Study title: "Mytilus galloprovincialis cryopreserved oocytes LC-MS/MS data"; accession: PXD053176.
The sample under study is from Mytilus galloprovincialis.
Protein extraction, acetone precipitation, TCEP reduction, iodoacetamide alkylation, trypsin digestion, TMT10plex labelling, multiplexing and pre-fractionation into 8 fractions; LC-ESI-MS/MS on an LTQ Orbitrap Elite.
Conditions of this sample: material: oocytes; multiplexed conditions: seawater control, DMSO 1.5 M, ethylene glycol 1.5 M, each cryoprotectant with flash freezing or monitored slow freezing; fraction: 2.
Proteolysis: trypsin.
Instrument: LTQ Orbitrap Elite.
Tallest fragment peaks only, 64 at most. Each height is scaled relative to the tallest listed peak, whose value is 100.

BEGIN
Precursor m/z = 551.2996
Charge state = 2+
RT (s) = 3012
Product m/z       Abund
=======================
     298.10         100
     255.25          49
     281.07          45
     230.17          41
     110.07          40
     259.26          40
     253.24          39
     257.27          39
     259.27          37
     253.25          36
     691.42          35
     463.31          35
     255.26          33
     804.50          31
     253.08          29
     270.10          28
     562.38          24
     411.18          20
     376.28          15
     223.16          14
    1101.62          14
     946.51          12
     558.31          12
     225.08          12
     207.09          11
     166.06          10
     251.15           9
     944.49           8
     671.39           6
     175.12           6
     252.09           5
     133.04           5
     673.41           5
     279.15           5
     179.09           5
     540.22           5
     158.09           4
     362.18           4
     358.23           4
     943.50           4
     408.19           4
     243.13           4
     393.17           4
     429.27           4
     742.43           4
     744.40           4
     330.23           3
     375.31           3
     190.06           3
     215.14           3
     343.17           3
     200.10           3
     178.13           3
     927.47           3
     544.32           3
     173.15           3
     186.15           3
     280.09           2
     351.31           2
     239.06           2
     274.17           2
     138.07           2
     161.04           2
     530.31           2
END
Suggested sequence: C[Carbamidomethyl]HLEVSK[TMT6plex]
Probability correct: 99%
Mods: carbamidomethylation on C1 and a TMT 6/10/11-plex tag on K7
Elemental formula: C44[13C]4H81N12[15N]O14S
Observed mass: 1100.585 Da
Stretches of unproven order: C1-H2
Assignments: 376.28 y1, 463.31 y2, 562.38 y3, 691.42 y4, 804.50 y5, 298.10 b2, 411.18 b3, 540.22 b4, 673.41 y4-18, 280.09 b2-18, 393.17 b3-18, 133.04 a1, 270.10 a2, 110.07 H immonium, 230.17 cleaved tag